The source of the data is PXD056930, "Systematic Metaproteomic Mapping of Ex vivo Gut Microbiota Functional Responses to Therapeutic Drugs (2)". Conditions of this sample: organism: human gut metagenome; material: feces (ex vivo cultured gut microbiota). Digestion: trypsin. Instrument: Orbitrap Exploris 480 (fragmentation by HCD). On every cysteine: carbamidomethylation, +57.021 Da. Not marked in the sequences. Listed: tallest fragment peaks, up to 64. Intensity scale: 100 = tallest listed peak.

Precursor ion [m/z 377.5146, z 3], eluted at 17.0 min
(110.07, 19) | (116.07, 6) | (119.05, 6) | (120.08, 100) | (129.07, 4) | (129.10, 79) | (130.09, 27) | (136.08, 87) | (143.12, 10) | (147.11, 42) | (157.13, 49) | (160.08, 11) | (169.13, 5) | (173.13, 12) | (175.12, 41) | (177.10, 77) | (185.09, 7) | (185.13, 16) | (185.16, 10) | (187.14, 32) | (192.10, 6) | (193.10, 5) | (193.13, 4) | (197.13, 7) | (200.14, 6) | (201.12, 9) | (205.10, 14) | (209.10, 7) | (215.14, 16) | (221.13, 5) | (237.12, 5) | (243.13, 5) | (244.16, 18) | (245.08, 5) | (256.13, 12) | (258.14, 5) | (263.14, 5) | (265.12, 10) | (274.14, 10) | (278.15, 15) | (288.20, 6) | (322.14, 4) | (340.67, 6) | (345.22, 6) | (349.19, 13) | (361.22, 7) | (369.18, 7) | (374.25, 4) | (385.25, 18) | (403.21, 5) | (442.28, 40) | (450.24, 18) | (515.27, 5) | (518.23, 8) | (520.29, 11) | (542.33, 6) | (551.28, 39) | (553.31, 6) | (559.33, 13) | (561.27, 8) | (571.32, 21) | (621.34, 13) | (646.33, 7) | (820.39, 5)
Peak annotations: y(1) (175.12) | y(3) (403.21) | y(4) (518.23) | y(5) (646.33) | b(2) (265.12) | b(3) (322.14) | a(2) (237.12) | Y immonium (136.08)
Top hit: YTGYKDMPR [almost certain]
Theoretical neutral mass: 1129.5226 Da | Error: -0.6 ppm | Explained intensity: 15% | Bonds covered: 6 of 8 | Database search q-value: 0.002 | Measured neutral mass: 1129.522 Da